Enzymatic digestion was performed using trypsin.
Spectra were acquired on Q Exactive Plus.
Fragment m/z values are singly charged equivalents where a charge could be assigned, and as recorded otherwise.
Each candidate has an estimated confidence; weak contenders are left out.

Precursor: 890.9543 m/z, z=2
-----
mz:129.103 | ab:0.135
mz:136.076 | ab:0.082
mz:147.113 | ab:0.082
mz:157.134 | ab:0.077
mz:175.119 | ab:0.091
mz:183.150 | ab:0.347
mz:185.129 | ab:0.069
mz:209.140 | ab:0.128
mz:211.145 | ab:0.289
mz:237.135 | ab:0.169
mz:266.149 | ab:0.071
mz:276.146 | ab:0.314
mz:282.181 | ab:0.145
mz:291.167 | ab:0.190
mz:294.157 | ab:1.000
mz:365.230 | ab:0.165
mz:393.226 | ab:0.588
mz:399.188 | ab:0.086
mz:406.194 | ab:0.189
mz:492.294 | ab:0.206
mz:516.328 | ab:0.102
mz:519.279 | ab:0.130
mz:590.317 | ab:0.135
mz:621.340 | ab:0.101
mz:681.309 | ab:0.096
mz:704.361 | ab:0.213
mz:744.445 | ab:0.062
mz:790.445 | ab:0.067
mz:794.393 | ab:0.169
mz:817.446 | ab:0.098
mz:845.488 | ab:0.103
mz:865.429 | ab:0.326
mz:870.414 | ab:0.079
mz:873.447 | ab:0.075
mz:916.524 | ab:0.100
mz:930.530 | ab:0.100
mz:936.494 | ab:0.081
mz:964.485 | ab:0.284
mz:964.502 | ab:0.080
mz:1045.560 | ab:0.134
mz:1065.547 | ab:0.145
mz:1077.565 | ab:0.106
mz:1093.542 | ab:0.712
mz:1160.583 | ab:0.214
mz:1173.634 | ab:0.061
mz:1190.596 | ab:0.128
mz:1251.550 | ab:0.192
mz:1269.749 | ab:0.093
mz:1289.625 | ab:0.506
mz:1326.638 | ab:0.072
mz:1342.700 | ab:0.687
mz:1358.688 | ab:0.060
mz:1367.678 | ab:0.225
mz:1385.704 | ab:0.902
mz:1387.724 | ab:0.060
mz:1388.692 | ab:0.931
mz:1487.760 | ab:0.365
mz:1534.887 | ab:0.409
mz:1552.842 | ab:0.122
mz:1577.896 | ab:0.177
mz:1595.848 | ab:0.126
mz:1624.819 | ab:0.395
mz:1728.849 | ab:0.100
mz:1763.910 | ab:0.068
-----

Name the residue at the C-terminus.
The residue is lysine (K).

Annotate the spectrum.
147.113 y1 +K; 291.167 y3 +SG; 406.194 y4 +D; 519.279 y5 +L; 590.317 y6 +A; 704.361 y7 +N; 817.446 y8 +L; 930.530 y9 +L; 1045.560 y10 +D; 1160.583 y11 +D; 1289.625 y12 +E; 1388.692 y13 +V; 1487.760 y14 +V; 1624.819 y15 +H; 294.157 b3 +GVH; 393.226 b4 +V; 492.294 b5 +V; 621.340 b6 +E; 964.485 b9 +DDL; 1077.565 b10 +L; 276.146 b3-H2O; 1358.688 b13-NH3; 129.103 a2; 365.230 a4; 936.494 a9; 157.134 internal-AL-CO; 185.129 internal-AL; 209.140 internal-VH-CO; 237.135 internal-VH

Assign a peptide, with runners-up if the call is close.
GVHVVEDDLLNALDSGK, secure, 99%

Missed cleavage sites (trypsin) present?
The peptide contains none.